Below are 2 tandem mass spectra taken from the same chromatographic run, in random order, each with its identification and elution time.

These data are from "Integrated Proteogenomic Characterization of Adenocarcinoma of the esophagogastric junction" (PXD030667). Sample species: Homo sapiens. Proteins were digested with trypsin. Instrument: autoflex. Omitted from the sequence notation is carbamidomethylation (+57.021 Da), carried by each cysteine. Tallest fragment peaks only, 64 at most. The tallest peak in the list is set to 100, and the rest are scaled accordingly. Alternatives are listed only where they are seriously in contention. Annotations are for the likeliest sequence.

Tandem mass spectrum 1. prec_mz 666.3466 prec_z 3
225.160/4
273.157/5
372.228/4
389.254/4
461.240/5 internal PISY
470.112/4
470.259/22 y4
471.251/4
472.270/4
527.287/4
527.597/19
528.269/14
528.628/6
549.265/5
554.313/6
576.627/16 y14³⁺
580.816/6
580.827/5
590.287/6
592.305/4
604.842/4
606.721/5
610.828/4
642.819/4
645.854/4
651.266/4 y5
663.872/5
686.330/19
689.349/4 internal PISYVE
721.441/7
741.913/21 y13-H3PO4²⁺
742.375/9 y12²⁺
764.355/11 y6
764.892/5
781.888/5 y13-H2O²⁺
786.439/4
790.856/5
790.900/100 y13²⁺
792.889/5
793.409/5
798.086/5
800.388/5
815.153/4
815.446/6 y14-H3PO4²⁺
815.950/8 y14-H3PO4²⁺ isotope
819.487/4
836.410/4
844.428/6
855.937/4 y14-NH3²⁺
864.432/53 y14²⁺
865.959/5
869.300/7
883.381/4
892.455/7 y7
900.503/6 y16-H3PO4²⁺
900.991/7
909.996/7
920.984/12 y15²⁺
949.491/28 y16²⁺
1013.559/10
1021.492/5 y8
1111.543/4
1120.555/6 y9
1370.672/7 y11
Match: VGIFPISYVEKLT[+79.9663]PPEK
Match probability: 99%
Runners-up: none in contention
Eluted at 55.9 min

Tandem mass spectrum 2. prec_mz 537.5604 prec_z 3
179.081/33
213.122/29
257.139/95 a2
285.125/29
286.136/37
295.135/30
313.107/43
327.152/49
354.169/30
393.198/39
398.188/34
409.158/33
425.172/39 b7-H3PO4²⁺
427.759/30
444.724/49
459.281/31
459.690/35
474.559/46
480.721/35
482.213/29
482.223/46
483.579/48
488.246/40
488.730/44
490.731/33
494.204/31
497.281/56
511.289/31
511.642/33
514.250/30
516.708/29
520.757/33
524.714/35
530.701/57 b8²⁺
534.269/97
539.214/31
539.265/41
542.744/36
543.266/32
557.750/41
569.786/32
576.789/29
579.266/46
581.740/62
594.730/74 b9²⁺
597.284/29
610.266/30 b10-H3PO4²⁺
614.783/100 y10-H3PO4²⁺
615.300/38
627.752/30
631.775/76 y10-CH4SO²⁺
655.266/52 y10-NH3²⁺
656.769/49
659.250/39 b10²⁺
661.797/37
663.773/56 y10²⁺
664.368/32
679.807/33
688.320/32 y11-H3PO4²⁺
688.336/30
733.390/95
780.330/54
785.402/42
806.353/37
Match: HFPM[+15.9949]NHS[+79.9663]LQEFK
Match probability: 99%
Runners-up: none in contention
Eluted at 28.8 min